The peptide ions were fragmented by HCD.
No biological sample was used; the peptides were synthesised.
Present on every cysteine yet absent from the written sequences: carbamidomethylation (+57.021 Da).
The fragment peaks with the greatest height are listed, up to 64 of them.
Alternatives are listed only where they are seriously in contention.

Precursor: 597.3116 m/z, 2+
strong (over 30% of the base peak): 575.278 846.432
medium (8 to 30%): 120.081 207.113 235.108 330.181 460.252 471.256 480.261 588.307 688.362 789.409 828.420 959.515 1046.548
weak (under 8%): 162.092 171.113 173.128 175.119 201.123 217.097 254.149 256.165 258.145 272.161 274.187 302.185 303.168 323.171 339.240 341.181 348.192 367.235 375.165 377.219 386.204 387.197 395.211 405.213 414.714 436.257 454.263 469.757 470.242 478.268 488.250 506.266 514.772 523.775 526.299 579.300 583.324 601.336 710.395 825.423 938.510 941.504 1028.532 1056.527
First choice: FSIGTIDGEVR (prob. 99%)
Mods: none
Molecular formula: C52H84N14O18
Precursor error: -0.1 ppm
Bonds covered: 9 of 10
Precursor neutral mass: 1192.609 Da
Order not fixed by the main ion series: G8-E9
Fragment matches:
ion	m/z
immonium F	120.081
internal-IG	171.113
internal-SI-28	173.128
y1	175.119
internal-SI	201.123
a2	207.113
b2-18	217.097
b2	235.108
internal-IGT-18	254.149
internal-SIG	258.145
internal-IGT	272.161
y2	274.187
b3-18	330.181
b3	348.192
a4	377.219
y3-17	386.204
y7(2+)	395.211
b4	405.213
y8-18(2+)	414.714
y4	460.252
y9-18(2+)	471.256
a5	478.268
y9(2+)	480.261
b5-18	488.250
b5	506.266
y10-18(2+)	514.772
y10(2+)	523.775
y5	575.278
precursor-18(2+)	588.307
b6-18	601.336
y6	688.362
y7	789.409
y8-18	828.420
y8	846.432
y9-18	941.504
y9	959.515
y10-18	1028.532
y10	1046.548